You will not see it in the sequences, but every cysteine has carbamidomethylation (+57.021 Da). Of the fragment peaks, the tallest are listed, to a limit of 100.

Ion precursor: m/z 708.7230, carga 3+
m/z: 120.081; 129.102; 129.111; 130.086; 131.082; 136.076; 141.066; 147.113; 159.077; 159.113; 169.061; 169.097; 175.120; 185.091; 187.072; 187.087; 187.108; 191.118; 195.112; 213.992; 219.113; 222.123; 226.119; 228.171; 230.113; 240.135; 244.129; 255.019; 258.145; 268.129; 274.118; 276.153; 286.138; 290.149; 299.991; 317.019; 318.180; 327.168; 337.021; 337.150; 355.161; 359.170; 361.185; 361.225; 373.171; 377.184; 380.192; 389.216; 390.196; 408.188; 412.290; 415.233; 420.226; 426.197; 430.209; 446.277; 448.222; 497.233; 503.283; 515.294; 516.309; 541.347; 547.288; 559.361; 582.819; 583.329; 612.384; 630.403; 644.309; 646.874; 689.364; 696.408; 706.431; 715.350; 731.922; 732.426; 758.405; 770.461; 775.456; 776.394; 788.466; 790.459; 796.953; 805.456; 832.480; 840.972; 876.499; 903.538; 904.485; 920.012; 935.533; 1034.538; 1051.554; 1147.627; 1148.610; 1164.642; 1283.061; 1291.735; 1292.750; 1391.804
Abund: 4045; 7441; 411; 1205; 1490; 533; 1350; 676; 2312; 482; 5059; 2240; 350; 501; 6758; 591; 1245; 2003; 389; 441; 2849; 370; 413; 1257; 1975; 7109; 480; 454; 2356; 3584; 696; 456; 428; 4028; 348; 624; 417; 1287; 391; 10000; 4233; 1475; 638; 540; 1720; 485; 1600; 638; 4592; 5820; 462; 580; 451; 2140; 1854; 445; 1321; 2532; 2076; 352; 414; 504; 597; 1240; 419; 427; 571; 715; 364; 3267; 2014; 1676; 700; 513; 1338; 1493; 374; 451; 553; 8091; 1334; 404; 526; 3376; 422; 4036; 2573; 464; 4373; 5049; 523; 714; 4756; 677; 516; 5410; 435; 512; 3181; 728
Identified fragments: 120.081 (F immonium), 129.102 (y1-H2O), 130.086 (y1-NH3), 147.113 (y1), 159.077 (a2), 159.113 (int VS-CO), 169.061 (b2-H2O), 169.097 (int VS-H2O), 187.072 (b2), 187.087 (y3-NH3^2+), 187.108 (int VS), 191.118 (int AF-CO), 219.113 (int AF), 226.119 (int GVS-H2O), 228.171 (int VK), 230.113 (int SAA), 244.129 (int GVS), 258.145 (a3), 268.129 (b3-H2O), 274.118 (int SW), 276.153 (y2), 286.138 (b3), 290.149 (int AAF), 318.180 (int FAV), 355.161 (b4-H2O), 361.185 (int AAFA), 373.171 (b4), 377.184 (int SAAF), 380.192 (y6-NH3^2+), 389.216 (int AFAV), 390.196 (y3), 412.290 (int AVKL), 426.197 (b5-H2O), 446.277 (int FAVK), 497.233 (b6-H2O), 503.283 (y4), 515.294 (int KSWI), 582.819 (y9^2+), 644.309 (b7-H2O), 646.874 (y10^2+), 689.364 (y5), 696.408 (y11^2+), 715.350 (b8-H2O), 731.922 (y12^2+), 732.426 (y12^2+ 13C), 776.394 (y6), 796.953 (y13-NH3^2+), 805.456 (y13^2+), 832.480 (y14-NH3^2+), 840.972 (y14^2+), 876.499 (y15^2+), 904.485 (y7), 920.012 (y16^2+), 1034.538 (y8-NH3), 1051.554 (y8), 1147.627 (y9-NH3), 1164.642 (y9), 1292.750 (y10), 1391.804 (y11)
Best candidate: EGVSAAFAVKLFKSWINEK
Reliability: 99%
Mods: none
Cleavages seen: 17 of 18
Source protein: eIF5-mimic protein 2 (BZW1, Q7L1Q6)
Protein positions: 179-197
Precursor neutral mass: 2123.147 Da
Order not shown by the fragments: E1-G2

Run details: Sample origin: Homo sapiens. The protein sample was treated with trypsin for digestion. The fragmentation method was HCD.